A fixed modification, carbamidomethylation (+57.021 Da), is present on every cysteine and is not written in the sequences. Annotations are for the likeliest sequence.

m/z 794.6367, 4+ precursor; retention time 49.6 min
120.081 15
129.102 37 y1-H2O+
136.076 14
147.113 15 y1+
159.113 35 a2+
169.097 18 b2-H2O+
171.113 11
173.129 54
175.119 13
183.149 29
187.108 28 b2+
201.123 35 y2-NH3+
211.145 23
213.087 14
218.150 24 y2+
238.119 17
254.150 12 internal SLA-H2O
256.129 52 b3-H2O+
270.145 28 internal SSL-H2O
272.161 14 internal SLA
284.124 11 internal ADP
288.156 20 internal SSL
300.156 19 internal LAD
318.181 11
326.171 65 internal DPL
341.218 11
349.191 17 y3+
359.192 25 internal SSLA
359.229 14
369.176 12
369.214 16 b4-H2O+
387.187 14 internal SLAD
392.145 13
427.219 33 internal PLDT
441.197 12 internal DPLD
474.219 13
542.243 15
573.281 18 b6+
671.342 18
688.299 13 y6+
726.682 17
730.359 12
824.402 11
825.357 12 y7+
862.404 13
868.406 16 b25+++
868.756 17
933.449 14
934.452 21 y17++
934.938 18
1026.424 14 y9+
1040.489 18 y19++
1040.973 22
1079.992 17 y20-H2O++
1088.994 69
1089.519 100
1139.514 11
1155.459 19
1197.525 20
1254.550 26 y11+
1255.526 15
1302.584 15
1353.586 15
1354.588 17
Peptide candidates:
1) VSSLADPLDTPPDSKEGIVVESNHDSHMAK	90%
Modifications: none; Formula: C134H215N37O50S; Share of listed intensity explained: 49%; Bonds covered: 12 of 29; From protein: Na(+)/H(+) exchange regulatory cofactor NHE-RF3 (PDZK1, Q5T2W1); Protein positions: 471-500; Organism: Homo sapiens

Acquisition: The sample derives from Homo sapiens. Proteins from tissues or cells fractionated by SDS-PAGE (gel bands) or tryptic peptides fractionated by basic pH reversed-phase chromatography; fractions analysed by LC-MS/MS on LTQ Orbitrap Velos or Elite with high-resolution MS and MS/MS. Conditions of this sample: clinical group: histologically normal; time: fetal; material: liver; extract: basic reversed-phase peptide fractionation; method: basic reversed-phase fractionation, LTQ Orbitrap Elite; fraction: 30. MS2 fragmentation method: HCD.